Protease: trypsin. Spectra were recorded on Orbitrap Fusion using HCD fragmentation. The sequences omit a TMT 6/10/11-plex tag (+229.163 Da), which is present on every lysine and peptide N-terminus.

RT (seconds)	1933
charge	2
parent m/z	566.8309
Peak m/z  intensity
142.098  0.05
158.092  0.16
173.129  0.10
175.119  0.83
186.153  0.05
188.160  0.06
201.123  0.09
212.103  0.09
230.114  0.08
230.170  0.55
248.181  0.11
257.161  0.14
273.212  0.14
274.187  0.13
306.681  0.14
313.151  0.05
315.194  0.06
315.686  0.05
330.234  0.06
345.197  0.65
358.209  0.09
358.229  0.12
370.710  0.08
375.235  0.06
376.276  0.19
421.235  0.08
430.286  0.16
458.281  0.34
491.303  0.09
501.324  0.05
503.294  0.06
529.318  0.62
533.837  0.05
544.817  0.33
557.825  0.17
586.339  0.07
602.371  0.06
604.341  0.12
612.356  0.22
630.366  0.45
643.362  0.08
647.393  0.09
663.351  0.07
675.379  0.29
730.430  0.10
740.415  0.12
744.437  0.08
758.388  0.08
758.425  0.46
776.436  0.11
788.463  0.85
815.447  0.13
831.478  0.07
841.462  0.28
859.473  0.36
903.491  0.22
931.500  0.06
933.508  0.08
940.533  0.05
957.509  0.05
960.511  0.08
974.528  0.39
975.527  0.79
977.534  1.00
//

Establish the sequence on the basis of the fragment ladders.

Precursor at m/z 566.8309 and 2+, hence neutral mass 1131.647 Da.

y ladder (C-terminus first), start = water + proton (19.018):
y1 175.119: +156.101 = R
y2 274.187: +99.068 = V
y3 375.235: +101.048 = T
y4 503.294: +128.059 = Q
y5 604.341: +101.047 = T
y6 675.379: +71.038 = A
y7 788.463: +113.084 = L/I
Final y -> MH+: 344.19 = D with the terminal +229.16

b series, read from the N-terminus, starting from a proton (1.007):
b1 345.197: +344.190 = D with the terminal +229.16
b2 458.281: +113.084 = L/I
b3 529.318: +71.037 = A
b4 630.366: +101.048 = T
b5 758.425: +128.059 = Q
b6 859.473: +101.048 = T
Gap from the last b ion to MH+ - H2O: 255.17 = maybe R + V; order not shown

DIATQTVR is the matched peptide, and its calculated mass is 1131.645 Da. Telling L from I takes more than these masses.

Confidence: near certain
Fragment matches: 158.092 is y1-NH3, 173.129 is internal TV-CO, 175.119 is y1, 201.123 is internal TV, 212.103 is internal TQ-H2O, 230.114 is internal TQ, 230.170 is cleaved tag, 257.161 is y2-NH3, 274.187 is y2, 345.197 is b1, 358.209 is y3-NH3, 375.235 is y3, 430.286 is a2, 458.281 is b2, 501.324 is a3, 503.294 is y4, 529.318 is b3, 557.825 is precursor-H2O 2+, 602.371 is a4, 604.341 is y5, 612.356 is b4-H2O, 630.366 is b4, 675.379 is y6, 730.430 is a5, 740.415 is b5-H2O, 758.425 is b5, 788.463 is y7, 831.478 is a6, 841.462 is b6-H2O, 859.473 is b6, 940.533 is b7-H2O